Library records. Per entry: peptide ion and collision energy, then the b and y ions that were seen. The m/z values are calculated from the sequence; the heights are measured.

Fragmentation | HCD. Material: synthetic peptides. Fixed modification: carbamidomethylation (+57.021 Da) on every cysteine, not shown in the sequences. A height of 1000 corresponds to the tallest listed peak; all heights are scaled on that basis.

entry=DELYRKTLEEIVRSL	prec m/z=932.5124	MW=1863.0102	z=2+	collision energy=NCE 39
- m/z 245.077 | intensity 1000 | ann b2
- m/z 358.161 | intensity 337 | ann b3
- m/z 1059.604 | intensity 211 | ann y9
- m/z 716.430 | intensity 195 | ann y6
- m/z 587.388 | intensity 157 | ann y5
- m/z 845.473 | intensity 133 | ann y7
- m/z 1187.699 | intensity 114 | ann y10
- m/z 958.557 | intensity 109 | ann y8
- m/z 132.102 | intensity 109 | ann y1
- m/z 375.235 | intensity 106 | ann y3
- m/z 677.325 | intensity 84 | ann b5
- m/z 474.303 | intensity 82 | ann y4
- m/z 1277.637 | intensity 80 | ann b10
- m/z 219.134 | intensity 77 | ann y2
- m/z 810.478 | intensity 76 | ann y13++

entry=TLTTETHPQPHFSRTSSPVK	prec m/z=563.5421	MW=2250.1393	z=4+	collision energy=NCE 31
- m/z 679.676 | intensity 1000 | ann y18+++
- m/z 734.389 | intensity 592 | ann y13++
- m/z 215.139 | intensity 299 | ann b2
- m/z 621.833 | intensity 271 | ann y11++
- m/z 645.994 | intensity 214 | ann y17+++
- m/z 147.113 | intensity 193 | ann y1
- m/z 569.297 | intensity 79 | ann y15+++
- m/z 612.311 | intensity 74 | ann y16+++
- m/z 917.963 | intensity 70 | ann y16++
- m/z 489.928 | intensity 68 | ann y13+++
- m/z 535.615 | intensity 67 | ann y14+++
- m/z 802.918 | intensity 65 | ann y14++
- m/z 717.371 | intensity 52 | ann y19+++
- m/z 853.442 | intensity 52 | ann y15++
- m/z 1242.659 | intensity 47 | ann y11
- m/z 343.234 | intensity 40 | ann y3
- m/z 685.862 | intensity 21 | ann y12++
- m/z 968.487 | intensity 21 | ann y17++
- m/z 1008.547 | intensity 19 | ann y9
- m/z 573.307 | intensity 16 | ann y10++
- m/z 861.479 | intensity 15 | ann y8
- m/z 316.187 | intensity 14 | ann b3

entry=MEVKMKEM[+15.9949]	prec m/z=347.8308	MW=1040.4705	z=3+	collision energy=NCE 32
- m/z 554.231 | intensity 1000 | ann y4
- m/z 166.053 | intensity 616 | ann y1
- m/z 423.191 | intensity 615 | ann y3
- m/z 682.326 | intensity 510 | ann y5
- m/z 295.096 | intensity 266 | ann y2
- m/z 341.667 | intensity 167 | ann y5++
- m/z 261.090 | intensity 153 | ann b2
- m/z 391.201 | intensity 74 | ann y6++

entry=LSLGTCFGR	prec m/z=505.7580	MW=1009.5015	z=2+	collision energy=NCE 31
- m/z 697.309 | intensity 1000 | ann y6
- m/z 810.393 | intensity 495 | ann y7
- m/z 897.425 | intensity 450 | ann y8
- m/z 201.123 | intensity 243 | ann b2
- m/z 640.287 | intensity 196 | ann y5
- m/z 539.240 | intensity 163 | ann y4
- m/z 379.209 | intensity 74 | ann y3
- m/z 405.700 | intensity 65 | ann y7++
- m/z 232.140 | intensity 39 | ann y2
- m/z 320.647 | intensity 36 | ann y5++
- m/z 175.119 | intensity 20 | ann y1
- m/z 270.123 | intensity 9 | ann y4++
- m/z 371.229 | intensity 8 | ann b4
- m/z 449.216 | intensity 6 | ann y8++

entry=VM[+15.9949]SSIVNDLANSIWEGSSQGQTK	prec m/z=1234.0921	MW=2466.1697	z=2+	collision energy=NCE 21
- m/z 1107.506 | intensity 1000 | ann y10
- m/z 792.385 | intensity 443 | ann y8
- m/z 1421.666 | intensity 403 | ann y13
- m/z 1360.678 | intensity 337 | ann b13
- m/z 1046.519 | intensity 245 | ann b10
- m/z 921.427 | intensity 200 | ann y9
- m/z 1307.623 | intensity 177 | ann y12
- m/z 1834.857 | intensity 160 | ann y17
- m/z 1933.925 | intensity 151 | ann y18
- m/z 433.241 | intensity 150 | ann y4
- m/z 1160.562 | intensity 144 | ann b11
- m/z 633.328 | intensity 142 | ann b6
- m/z 1675.800 | intensity 139 | ann b15
- m/z 1546.757 | intensity 128 | ann b14
- m/z 1605.787 | intensity 127 | ann y15

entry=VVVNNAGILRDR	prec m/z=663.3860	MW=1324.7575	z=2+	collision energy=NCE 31
- m/z 175.119 | intensity 1000 | ann y1
- m/z 1151.653 | intensity 656 | ann b11
- m/z 199.144 | intensity 605 | ann b2
- m/z 564.318 | intensity 554 | ann y10++
- m/z 613.852 | intensity 143 | ann y11++
- m/z 767.441 | intensity 138 | ann b8
- m/z 514.783 | intensity 122 | ann y9++
- m/z 729.437 | intensity 109 | ann y6
- m/z 1028.560 | intensity 98 | ann y9
- m/z 290.146 | intensity 98 | ann y2
- m/z 457.762 | intensity 96 | ann y8++
- m/z 800.474 | intensity 85 | ann y7
- m/z 1036.626 | intensity 72 | ann b10
- m/z 298.213 | intensity 72 | ann b3
- m/z 400.741 | intensity 61 | ann y7++
- m/z 1127.628 | intensity 58 | ann y10
- m/z 914.517 | intensity 43 | ann y8
- m/z 559.331 | intensity 37 | ann y4

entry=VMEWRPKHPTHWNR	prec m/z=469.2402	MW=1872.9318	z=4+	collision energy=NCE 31
- m/z 592.295 | intensity 1000 | ann y13+++
- m/z 405.704 | intensity 706 | ann y6++
- m/z 548.615 | intensity 602 | ann y12+++
- m/z 810.401 | intensity 341 | ann y6
- m/z 505.601 | intensity 303 | ann y11+++
- m/z 474.233 | intensity 292 | ann y7++
- m/z 612.300 | intensity 247 | ann y4
- m/z 475.241 | intensity 226 | ann y3
- m/z 306.654 | intensity 203 | ann y4++
- m/z 713.348 | intensity 122 | ann y5
- m/z 175.119 | intensity 109 | ann y1
- m/z 757.897 | intensity 60 | ann y11++
- m/z 357.178 | intensity 56 | ann y5++
- m/z 822.419 | intensity 52 | ann y12++
- m/z 586.807 | intensity 44 | ann y9++
- m/z 947.459 | intensity 39 | ann y7
- m/z 289.162 | intensity 32 | ann y2
- m/z 793.396 | intensity 28 | ann b12++
- m/z 400.200 | intensity 20 | ann b6++
- m/z 664.858 | intensity 19 | ann y10++
- m/z 799.392 | intensity 14 | ann b6
- m/z 443.574 | intensity 14 | ann y10+++
- m/z 532.777 | intensity 10 | ann b8++
- m/z 700.356 | intensity 10 | ann b11++
- m/z 927.487 | intensity 8 | ann b7

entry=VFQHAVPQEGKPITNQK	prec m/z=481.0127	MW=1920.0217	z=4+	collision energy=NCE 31
- m/z 700.399 | intensity 1000 | ann y6
- m/z 620.338 | intensity 809 | ann y11++
- m/z 583.299 | intensity 786 | ann b5
- m/z 147.113 | intensity 697 | ann y1
- m/z 490.262 | intensity 530 | ann y4
- m/z 413.895 | intensity 357 | ann y11+++
- m/z 682.367 | intensity 337 | ann b6
- m/z 247.144 | intensity 283 | ann b2
- m/z 350.703 | intensity 265 | ann y6++
- m/z 516.283 | intensity 233 | ann y14+++
- m/z 607.992 | intensity 195 | ann y16+++
- m/z 512.262 | intensity 160 | ann b4
- m/z 571.812 | intensity 149 | ann y10++
- m/z 292.153 | intensity 143 | ann b5++
- m/z 275.171 | intensity 133 | ann y2
- m/z 885.515 | intensity 121 | ann y8
- m/z 773.920 | intensity 118 | ann y14++
- m/z 389.214 | intensity 95 | ann y3
- m/z 611.322 | intensity 94 | ann b11++
- m/z 390.214 | intensity 91 | ann b7++
- m/z 256.634 | intensity 83 | ann b4++
- m/z 195.111 | intensity 50 | ann y3++

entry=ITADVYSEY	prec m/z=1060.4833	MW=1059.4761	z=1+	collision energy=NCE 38
- m/z 401.203 | intensity 1000 | ann b4
- m/z 215.139 | intensity 946 | ann b2
- m/z 182.081 | intensity 170 | ann y1
- m/z 500.271 | intensity 74 | ann b5
- m/z 286.176 | intensity 72 | ann b3
- m/z 398.156 | intensity 30 | ann y3
- m/z 311.124 | intensity 21 | ann y2

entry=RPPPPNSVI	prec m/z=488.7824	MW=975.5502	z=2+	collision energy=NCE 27
- m/z 746.394 | intensity 1000 | ann b7
- m/z 254.161 | intensity 758 | ann b2
- m/z 373.701 | intensity 515 | ann b7++
- m/z 845.463 | intensity 488 | ann b8
- m/z 132.102 | intensity 278 | ann y1
- m/z 659.362 | intensity 247 | ann b6
- m/z 423.235 | intensity 223 | ann b8++
- m/z 723.404 | intensity 135 | ann y7
- m/z 231.170 | intensity 130 | ann y2
- m/z 330.185 | intensity 80 | ann b6++
- m/z 224.637 | intensity 61 | ann b4++
- m/z 273.163 | intensity 40 | ann b5++
- m/z 626.351 | intensity 38 | ann y6
- m/z 529.298 | intensity 21 | ann y5
- m/z 448.267 | intensity 17 | ann b4

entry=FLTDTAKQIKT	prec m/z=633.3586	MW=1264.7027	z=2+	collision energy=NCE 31
- m/z 1005.557 | intensity 1000 | ann y9
- m/z 261.160 | intensity 873 | ann b2
- m/z 248.160 | intensity 484 | ann y2
- m/z 503.282 | intensity 420 | ann y9++
- m/z 905.473 | intensity 399 | ann b8
- m/z 904.510 | intensity 348 | ann y8
- m/z 789.483 | intensity 270 | ann y7
- m/z 1018.557 | intensity 267 | ann b9
- m/z 559.824 | intensity 193 | ann y10++
- m/z 617.398 | intensity 188 | ann y5
- m/z 688.435 | intensity 181 | ann y6
- m/z 362.207 | intensity 149 | ann b3
- m/z 489.303 | intensity 131 | ann y4
- m/z 452.759 | intensity 98 | ann y8++
- m/z 649.319 | intensity 81 | ann b6
- m/z 777.414 | intensity 80 | ann b7
- m/z 477.234 | intensity 78 | ann b4
- m/z 395.245 | intensity 60 | ann y7++
- m/z 1118.642 | intensity 58 | ann y10
- m/z 361.245 | intensity 58 | ann y3
- m/z 120.066 | intensity 51 | ann y1
- m/z 578.282 | intensity 46 | ann b5
- m/z 573.830 | intensity 27 | ann b10++
- m/z 309.203 | intensity 20 | ann y5++